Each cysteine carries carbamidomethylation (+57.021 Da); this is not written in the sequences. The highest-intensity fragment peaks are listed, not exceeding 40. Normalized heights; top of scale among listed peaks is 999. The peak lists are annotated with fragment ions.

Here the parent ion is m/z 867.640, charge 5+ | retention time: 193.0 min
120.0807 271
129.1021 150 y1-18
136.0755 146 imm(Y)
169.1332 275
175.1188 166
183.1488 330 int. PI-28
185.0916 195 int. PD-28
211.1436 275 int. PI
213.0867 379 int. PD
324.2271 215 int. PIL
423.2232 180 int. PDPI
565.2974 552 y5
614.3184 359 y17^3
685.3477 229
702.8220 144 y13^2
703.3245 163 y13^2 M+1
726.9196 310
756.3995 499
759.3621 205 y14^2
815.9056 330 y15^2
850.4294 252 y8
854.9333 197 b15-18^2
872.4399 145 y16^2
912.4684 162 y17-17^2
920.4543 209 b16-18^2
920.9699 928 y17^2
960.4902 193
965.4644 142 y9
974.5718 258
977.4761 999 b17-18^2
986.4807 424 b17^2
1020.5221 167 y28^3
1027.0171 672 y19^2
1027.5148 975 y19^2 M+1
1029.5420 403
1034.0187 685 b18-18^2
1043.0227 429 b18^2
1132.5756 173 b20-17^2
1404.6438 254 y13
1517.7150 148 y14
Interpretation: EPILNIHDLTQIHSDMNLPVPDPILLTNSHDGLDGPTYK isolated at M+1
Chance of being right: 90%
Modifications: none
Chemical formula: C192H302N50O62S
Calculated mass: 4332.1736 Da
Intensity explained: 80%
Protein's organism: Homo sapiens
Observed mass: 4333.164 Da (M+1 peak)
Residues the ladder does not order: E1-Q11, I12-N17, P19-V20, P21-D22, T27-H30, G32-D34, G35-K39

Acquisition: This one is from Homo sapiens. Sample details: run type: fraction series; strain: HEK293; material: cells; dose: 250 µg peptide; fraction: 02. Proteolysis was carried out with trypsin. Fragmentation type: HCD.